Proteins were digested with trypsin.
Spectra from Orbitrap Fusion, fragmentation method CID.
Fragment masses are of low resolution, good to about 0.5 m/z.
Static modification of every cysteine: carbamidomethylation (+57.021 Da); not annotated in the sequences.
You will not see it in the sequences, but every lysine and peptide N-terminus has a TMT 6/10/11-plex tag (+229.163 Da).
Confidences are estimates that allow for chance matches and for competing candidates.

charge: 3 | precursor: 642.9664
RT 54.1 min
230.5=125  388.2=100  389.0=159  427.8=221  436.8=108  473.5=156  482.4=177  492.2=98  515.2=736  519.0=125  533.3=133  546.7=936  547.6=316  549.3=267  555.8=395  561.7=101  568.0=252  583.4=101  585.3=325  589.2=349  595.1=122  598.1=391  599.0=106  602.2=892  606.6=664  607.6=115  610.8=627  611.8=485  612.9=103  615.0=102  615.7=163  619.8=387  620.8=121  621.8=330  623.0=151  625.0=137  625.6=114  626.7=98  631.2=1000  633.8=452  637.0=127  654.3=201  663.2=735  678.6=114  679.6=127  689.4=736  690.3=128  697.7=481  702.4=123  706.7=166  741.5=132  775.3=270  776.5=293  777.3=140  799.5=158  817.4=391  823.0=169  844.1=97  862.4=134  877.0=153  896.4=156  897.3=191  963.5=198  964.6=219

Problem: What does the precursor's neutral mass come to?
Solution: It is 1925.877 Da, since (m/z − 1.00728) × 3 gives that value.

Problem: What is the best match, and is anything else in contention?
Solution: AAADGSCTFQSSPNER
Assignment confidence: confident, 99%

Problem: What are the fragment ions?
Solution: 515.2 -> y4 | 602.2 -> y5 | 689.4 -> y6 | 817.4 -> y7 | 964.6 -> y8 | 533.3 -> y9^2+ | 702.4 -> b6 | 862.4 -> b7 | 963.5 -> b8 | 482.4 -> b8^2+ | 555.8 -> b9^2+ | 619.8 -> b10^2+ | 663.2 -> b11^2+ | 877.0 -> b15^2+ | 799.5 -> y7-H2O | 546.7 -> b9-H2O^2+ | 610.8 -> b10-H2O^2+ | 690.3 -> y6 iso1